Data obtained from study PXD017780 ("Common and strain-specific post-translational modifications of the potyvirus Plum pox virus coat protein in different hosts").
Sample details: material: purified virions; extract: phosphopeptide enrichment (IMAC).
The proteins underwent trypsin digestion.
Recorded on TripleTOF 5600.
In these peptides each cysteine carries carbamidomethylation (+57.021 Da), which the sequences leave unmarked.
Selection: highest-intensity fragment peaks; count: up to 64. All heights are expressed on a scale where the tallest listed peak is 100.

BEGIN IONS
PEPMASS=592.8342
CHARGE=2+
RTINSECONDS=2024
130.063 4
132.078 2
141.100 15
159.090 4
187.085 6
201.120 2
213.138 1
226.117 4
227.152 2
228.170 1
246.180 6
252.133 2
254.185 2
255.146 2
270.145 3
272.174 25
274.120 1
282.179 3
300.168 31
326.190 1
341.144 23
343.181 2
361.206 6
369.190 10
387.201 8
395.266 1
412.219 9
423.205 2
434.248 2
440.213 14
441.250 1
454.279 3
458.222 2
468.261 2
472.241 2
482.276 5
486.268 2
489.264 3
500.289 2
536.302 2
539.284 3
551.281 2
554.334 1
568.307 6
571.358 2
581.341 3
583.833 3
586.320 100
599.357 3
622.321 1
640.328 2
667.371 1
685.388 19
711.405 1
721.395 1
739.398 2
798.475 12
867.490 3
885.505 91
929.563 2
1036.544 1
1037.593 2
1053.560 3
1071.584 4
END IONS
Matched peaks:
246.180: y2 +VK
361.206: y3 +D
489.264: y4 +Q
586.320: y5 +P
685.388: y6 +V
798.475: y7 +L
885.505: y8 +S
1071.584: y9 +W
536.302: y9++
300.168: b2 +LW
387.201: b3 +S
500.289: b4 +L
599.357: b5 +V
228.170: y2-H2O
472.241: y4-NH3
568.307: y5-H2O
667.371: y6-H2O
867.490: y8-H2O
434.248: y8-H2O++
1053.560: y9-H2O
369.190: b3-H2O
482.276: b4-H2O
581.341: b5-H2O
272.174: a2
571.358: a5
583.833: precursor-H2O++
226.117: internal-PQ
274.120: internal-WS
341.144: internal-PQD
440.213: internal-VPQD
486.268: internal-WSLV
159.090: W immonium
Matches: {"LWSLVPQDVK": 0.99}
PTMs: none; Mass error: -5.3 ppm; Share of listed intensity explained: 82%; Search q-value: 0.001; Observed mass: 1183.654 Da; Order not shown by the fragments: V9-K10